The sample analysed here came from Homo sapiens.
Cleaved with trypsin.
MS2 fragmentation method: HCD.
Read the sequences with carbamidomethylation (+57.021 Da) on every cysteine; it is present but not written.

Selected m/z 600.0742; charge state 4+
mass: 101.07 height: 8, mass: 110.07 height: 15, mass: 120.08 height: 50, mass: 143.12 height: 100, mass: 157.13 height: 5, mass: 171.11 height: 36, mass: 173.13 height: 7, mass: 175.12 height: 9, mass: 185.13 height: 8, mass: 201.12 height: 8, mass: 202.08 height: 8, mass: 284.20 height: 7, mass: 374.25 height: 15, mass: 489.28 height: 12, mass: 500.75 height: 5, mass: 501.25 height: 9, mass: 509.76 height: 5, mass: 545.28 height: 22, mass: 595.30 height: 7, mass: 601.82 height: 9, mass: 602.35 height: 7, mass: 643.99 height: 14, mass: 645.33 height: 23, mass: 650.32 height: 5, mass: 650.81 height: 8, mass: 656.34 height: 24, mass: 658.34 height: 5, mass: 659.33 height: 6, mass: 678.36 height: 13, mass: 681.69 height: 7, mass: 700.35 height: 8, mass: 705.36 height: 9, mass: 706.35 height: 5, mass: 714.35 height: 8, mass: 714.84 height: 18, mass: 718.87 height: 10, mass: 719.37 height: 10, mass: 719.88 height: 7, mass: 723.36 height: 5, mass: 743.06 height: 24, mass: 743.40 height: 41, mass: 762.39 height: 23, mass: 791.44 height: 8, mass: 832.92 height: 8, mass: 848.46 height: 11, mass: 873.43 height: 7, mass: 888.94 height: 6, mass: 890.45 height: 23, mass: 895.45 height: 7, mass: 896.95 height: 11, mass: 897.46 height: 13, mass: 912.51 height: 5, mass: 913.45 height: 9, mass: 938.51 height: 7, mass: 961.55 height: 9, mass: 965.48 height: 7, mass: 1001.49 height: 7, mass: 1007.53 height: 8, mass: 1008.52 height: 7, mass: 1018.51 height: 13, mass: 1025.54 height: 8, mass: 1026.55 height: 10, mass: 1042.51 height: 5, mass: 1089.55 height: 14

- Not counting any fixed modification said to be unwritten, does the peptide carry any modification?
  No, none to report.

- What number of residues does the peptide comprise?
  21 residues in total.

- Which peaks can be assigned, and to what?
  175.12	y1
374.25	y3
489.28	y4
762.39	y6
890.45	y7
1018.51	y8
509.76	y8++
1089.55	y9
545.28	y9++
601.82	y10++
645.33	y11++
718.87	y12++
832.92	y14++
896.95	y15++
965.48	y16++
643.99	y16+++
681.69	y17+++
705.36	y18+++
743.06	y19+++
171.11	b2
284.20	b3
848.46	b8
961.55	b9
873.43	y7-NH3
1001.49	y8-NH3
500.75	y8-H2O++
501.25	y8-NH3++
143.12	a2
157.13	internal-LA-CO
173.13	internal-SL-CO
185.13	internal-LA
201.12	internal-SL
101.07	immonium Q
110.07	immonium H
120.08	immonium F
719.37	y12++ isotope
743.40	y19+++ isotope
897.46	y15++ isotope

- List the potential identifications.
  AVLALHQDLFSLAQQCIDKAR 99%

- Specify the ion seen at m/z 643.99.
  The ion observed at m/z 643.99 is y16+++. It represents the last 16 residues (HQDLFSLAQQCIDKAR), charge 3+.

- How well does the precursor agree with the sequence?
  m/z calculated: 600.0731. Resulting error: +1.8 ppm.